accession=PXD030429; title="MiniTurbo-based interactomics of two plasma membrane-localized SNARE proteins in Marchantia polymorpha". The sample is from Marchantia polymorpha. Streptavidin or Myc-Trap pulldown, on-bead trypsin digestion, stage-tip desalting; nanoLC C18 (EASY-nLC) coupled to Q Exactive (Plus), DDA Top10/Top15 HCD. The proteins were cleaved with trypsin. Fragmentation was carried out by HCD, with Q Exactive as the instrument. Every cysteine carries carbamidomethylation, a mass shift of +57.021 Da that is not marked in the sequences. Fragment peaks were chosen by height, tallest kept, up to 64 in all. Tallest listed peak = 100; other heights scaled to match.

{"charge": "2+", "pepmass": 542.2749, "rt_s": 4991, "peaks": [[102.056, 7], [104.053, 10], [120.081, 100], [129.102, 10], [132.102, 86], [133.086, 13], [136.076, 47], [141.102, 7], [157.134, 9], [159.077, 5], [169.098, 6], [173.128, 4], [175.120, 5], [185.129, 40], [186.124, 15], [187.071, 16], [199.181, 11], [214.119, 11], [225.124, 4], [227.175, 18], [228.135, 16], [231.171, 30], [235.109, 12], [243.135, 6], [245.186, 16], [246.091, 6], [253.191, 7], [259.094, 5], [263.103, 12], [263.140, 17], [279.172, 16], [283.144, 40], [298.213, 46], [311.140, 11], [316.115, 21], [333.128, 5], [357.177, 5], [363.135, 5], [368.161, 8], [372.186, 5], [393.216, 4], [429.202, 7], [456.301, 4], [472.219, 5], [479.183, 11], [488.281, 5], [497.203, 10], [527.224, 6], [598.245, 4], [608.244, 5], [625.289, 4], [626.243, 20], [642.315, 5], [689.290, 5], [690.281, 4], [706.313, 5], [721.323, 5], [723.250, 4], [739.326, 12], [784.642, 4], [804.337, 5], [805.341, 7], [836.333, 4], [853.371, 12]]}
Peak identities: 132.102 (y1) | 231.171 (y2) | 311.140 (b2) | 368.161 (b3) | 497.203 (b4) | 626.243 (b5) | 739.326 (b6) | 853.371 (b7) | 608.244 (b5-H2O) | 721.323 (b6-H2O) | 283.144 (a2) | 159.077 (internal-GE-CO) | 186.124 (internal-NV-CO) | 187.071 (internal-GE) | 214.119 (internal-NV) | 225.124 (internal-EL-H2O) | 228.135 (internal-LN) | 243.135 (internal-EL) | 259.094 (internal-EE) | 316.115 (internal-GEE) | 357.177 (internal-ELN) | 102.056 (E immonium) | 120.081 (F immonium) | 136.076 (Y immonium)
Proposed sequence: FYGEELNVL
Estimated confidence: highly likely, 90%
Lower-ranked matches: none in contention
Mods: none
Monoisotopic mass: 1082.5284 Da
Bonds covered: 7 of 8
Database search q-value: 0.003
Protein: ARID domain-containing protein (AXG93_1962s1690, A0A176WG42)
Protein positions: 225-233